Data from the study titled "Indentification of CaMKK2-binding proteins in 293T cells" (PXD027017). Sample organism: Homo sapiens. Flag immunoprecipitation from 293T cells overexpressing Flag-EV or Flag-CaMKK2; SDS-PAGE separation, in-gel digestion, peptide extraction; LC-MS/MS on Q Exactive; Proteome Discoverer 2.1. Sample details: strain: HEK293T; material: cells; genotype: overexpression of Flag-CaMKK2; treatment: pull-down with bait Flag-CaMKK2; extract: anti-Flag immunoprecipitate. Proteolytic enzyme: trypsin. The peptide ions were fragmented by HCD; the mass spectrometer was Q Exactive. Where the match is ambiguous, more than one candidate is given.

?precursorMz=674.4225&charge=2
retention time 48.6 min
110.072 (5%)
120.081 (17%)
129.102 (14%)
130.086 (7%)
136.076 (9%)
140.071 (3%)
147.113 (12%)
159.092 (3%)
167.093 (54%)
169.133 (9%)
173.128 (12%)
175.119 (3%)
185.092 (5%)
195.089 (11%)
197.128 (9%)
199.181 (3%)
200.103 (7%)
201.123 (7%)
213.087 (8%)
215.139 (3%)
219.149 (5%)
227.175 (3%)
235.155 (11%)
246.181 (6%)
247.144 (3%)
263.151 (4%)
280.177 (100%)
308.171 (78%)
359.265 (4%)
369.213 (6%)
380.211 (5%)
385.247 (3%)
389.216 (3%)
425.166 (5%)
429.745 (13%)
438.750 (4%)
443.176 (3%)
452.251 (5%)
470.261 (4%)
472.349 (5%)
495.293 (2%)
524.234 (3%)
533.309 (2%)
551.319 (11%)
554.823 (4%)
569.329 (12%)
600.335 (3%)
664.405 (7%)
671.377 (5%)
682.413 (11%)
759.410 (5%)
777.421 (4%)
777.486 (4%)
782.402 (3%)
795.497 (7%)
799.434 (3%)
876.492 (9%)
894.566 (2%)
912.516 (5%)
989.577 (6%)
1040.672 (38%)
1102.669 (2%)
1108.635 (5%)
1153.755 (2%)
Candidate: H(+57.02)IPSLATVILVK (prob. 0.65); alternatively (+57.02)-HIPSLATVILVK (prob. 0.20)
Protein match: Calcium/calmodulin-dependent protein kinase kinase 2 (CAMKK2, Q96RR4); Residues: 477-488; Organism: Homo sapiens; Neutral mass: 1346.830 Da
Ion assignments (best match): a2 280.177, b2 308.171, a1 167.093, y10 1040.672, y1-H2O 129.102, b8-H2O++ 429.745, y1 147.113, int(SL-CO) 173.128, int(PSLATV) 569.329, b8 876.492, int(SL) 201.123, y1-NH3 130.086, int(PSLA) 369.213, y2 246.181, b9 989.577, imm H 110.072, b7-H2O++ 380.211, y4 472.349, int(PS) 185.092, b7-H2O 759.410, int(PSLAT) 470.261, b7 777.421, y3 359.265, b8++ 438.750, b7++ 389.216, int(IL-CO) 199.181, int(LATV) 385.247, int(IL) 227.175, b9++ 495.293, b10 1102.669, y11 1153.755